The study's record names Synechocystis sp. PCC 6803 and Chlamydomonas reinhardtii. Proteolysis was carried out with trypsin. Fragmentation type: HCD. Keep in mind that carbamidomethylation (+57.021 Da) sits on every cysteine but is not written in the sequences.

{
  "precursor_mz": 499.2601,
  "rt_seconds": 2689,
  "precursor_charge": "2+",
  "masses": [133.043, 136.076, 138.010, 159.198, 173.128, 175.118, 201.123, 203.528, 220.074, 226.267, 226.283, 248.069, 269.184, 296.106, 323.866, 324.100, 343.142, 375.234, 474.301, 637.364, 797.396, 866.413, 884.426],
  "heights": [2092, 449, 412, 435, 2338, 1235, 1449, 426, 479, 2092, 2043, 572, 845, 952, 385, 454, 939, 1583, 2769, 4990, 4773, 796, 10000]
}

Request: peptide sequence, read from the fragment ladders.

In neutral form, the 2+ precursor at m/z 499.2601 has a mass of 996.506 Da.

Reading from the C-terminal end, the y series starts at water plus a proton (19.018):
y1 175.118: +156.100 = R
y3 375.234: +200.116 = a gap that fits L/I + S, or T + V (order open)
y4 474.301: +99.067 = V
y5 637.364: +163.063 = Y
y6 797.396: +160.032 = C(+57.02)
y7 884.426: +87.030 = S
Taking the last y ion from MH+ leaves 113.09 = L/I

Partial sequence: LSCYV[200.116 Da]R. L = Leu or Ile.

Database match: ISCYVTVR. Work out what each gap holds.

TV accounts for the 200.116 gap (calc. 200.116).
Calculated mass 996.506 Da; observed 996.506 Da.

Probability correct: 0.99
Fragment assignments: 175.118 [y1 +R], 375.234 [y3 +TV], 474.301 [y4 +V], 637.364 [y5 +Y], 797.396 [y6 +C], 884.426 [y7 +S], 201.123 [b2 +IS], 866.413 [y7-H2O], 343.142 [b3-H2O], 173.128 [a2], 220.074 [int SC-CO], 248.069 [int SC], 296.106 [int CY-CO], 324.100 [int CY], 133.043 [immonium C(cam)], 136.076 [immonium Y]